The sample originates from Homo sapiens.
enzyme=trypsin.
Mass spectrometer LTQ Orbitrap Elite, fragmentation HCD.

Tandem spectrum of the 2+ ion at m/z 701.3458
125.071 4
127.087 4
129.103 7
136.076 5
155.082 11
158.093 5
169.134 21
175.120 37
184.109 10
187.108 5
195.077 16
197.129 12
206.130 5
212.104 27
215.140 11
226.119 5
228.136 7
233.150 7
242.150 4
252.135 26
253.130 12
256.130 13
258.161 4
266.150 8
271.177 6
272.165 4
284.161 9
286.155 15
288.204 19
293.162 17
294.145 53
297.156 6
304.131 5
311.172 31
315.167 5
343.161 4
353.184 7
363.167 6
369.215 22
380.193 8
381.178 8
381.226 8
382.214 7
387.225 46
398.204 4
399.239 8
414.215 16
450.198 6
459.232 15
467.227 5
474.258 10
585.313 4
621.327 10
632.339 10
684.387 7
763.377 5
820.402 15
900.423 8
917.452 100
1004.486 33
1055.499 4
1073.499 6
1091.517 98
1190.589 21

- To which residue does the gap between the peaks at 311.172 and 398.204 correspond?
  Peak-to-peak difference 87.032; matches serine (S), residue mass 87.032.

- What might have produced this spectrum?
  NPVSSPGMSQELR (99%)

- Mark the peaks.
  - int. PG-CO, 127.087
- int. PG, 155.082
- y1-NH3, 158.093
- int. PV-CO, 169.134
- y1, 175.120
- a2, 184.109
- int. VS, 187.108
- b2-NH3, 195.077
- int. PV, 197.129
- b2, 212.104
- int. PVS-H2O, 266.150
- y2-NH3, 271.177
- int. PVS, 284.161
- y2, 288.204
- b3-H2O, 293.162
- b3-NH3, 294.145
- b3, 311.172
- b4-H2O, 380.193
- b4-NH3, 381.178
- b4, 398.204
- y3-H2O, 399.239
- y8^2, 459.232
- b5-H2O, 467.227
- y5, 632.339
- y6, 763.377
- y7, 820.402
- y8-NH3, 900.423
- y8, 917.452
- y9, 1004.486
- y10-H2O, 1073.499
- y10, 1091.517
- y11, 1190.589

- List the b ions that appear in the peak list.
  b2, b3 and b4.

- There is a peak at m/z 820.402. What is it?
  Peak m/z 820.402 -> y7: the last 7 residues (GMSQELR), charge 1+.

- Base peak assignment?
  At m/z 917.452: y8, corresponding to the last 8 residues (PGMSQELR), charge 1+.